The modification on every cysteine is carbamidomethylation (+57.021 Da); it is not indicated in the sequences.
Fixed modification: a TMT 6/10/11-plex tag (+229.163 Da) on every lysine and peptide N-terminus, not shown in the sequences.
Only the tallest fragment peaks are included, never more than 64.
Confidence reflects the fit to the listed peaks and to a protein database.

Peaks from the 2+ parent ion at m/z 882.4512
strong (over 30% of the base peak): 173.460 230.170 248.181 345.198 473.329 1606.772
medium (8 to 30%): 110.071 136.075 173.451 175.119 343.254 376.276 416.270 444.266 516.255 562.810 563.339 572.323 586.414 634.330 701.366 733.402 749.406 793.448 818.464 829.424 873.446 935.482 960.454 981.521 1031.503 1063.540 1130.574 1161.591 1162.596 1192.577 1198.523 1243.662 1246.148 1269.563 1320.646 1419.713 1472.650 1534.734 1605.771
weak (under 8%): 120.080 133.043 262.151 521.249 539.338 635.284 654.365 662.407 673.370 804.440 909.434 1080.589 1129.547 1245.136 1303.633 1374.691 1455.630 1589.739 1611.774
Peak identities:
- 175.119: y1 +R
- 262.151: y2 +S
- 521.249: y4 +MQ
- 634.330: y5 +L
- 733.402: y6 +V
- 804.440: y7 +A
- 935.482: y8 +M
- 1063.540: y9 +Q
- 1192.577: y10 +E
- 1320.646: y11 +Q
- 1419.713: y12 +V
- 345.198: b1 +D
- 444.266: b2 +V
- 572.323: b3 +Q
- 701.366: b4 +E
- 829.424: b5 +Q
- 1031.503: b7 +MA
- 1130.574: b8 +V
- 1243.662: b9 +L
- 1374.691: b10 +M
- 416.270: a2
- 673.370: a4
- 873.446: precursor-H2O^2
- 230.170: tag ion
Best hit: DVQEQMAVLMQSR (confidence 99%)
Molecular formula: C70[13C]4H127N20[15N]O24S2; Monoisotopic mass: 1762.8909 Da; Precursor mass error: -1.7 ppm; From protein: Rab GTPase-binding effector protein 1 (RABEP1, Q15276); Taxon: Homo sapiens; Residues the ladder does not order: none

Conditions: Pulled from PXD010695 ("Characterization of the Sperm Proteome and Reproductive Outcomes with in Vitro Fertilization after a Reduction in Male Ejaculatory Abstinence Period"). Sample from Homo sapiens. The sample: material: sperm from semen; clinical group: normal. The protein sample was treated with trypsin for digestion. Which instrument and fragmentation? Orbitrap Fusion and HCD.